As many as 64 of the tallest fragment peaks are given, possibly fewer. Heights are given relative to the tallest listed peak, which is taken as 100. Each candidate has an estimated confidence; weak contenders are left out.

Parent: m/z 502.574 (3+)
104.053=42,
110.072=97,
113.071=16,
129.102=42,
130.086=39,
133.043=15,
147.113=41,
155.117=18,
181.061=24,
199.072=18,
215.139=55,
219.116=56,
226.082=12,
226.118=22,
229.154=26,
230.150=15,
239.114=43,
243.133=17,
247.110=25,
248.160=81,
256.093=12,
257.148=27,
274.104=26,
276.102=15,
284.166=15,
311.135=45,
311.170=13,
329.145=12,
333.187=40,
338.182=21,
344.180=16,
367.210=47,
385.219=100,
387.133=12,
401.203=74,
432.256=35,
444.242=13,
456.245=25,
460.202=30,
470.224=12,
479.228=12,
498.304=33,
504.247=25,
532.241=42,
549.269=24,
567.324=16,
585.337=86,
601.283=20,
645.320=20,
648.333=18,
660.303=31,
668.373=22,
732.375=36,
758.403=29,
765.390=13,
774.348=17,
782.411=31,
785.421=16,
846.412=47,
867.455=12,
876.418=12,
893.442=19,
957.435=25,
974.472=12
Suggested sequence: LE[Methyl]SGMQNM[Oxidation]SIHTK
Conf.: fairly confident, 85%
Other candidates: none close
PTMs: methylation on E2 and oxidation on M8; Elemental formula: C61H104N18O22S2; Calculated monoisotopic mass: 1504.7014 Da; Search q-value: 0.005; Species: Homo sapiens; Precursor neutral mass: 1504.700 Da; Order not shown by the fragments: L1-E2
Marked peaks:
385.219 → y3
110.072 → immonium H
585.337 → y5
248.160 → y2
401.203 → b4
846.412 → y7
367.210 → y3-H2O
239.114 → internal HT
104.053 → immonium M
532.241 → b5
129.102 → y1-H2O
147.113 → y1
130.086 → y1-NH3
732.375 → y6
498.304 → y4
660.303 → b6
782.411 → y7-CH4SO
257.148 → b2
229.154 → a2
504.247 → a5
957.435 → y8-NH3
668.373 → y6-CH4SO
338.182 → internal SIH
774.348 → b7
344.180 → b3
567.324 → y5-H2O
230.150 → y2-H2O
284.166 → y5-H2O++
276.102 → internal SGM
479.228 → y8-NH3++
974.472 → y8

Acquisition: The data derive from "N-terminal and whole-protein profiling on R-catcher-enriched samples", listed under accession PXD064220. Organism(s): Homo sapiens. Sample details: material: cell line lysate, R-catcher-enriched proteins; treatment: R-catcher pull-down (N-terminal arginylation binder); extract: whole-protein tryptic digest, high-pH RPLC fractionated; fraction: high-pH fraction 12. The peptides come from proteins digested with trypsin. Acquisition: HCD on Q Exactive.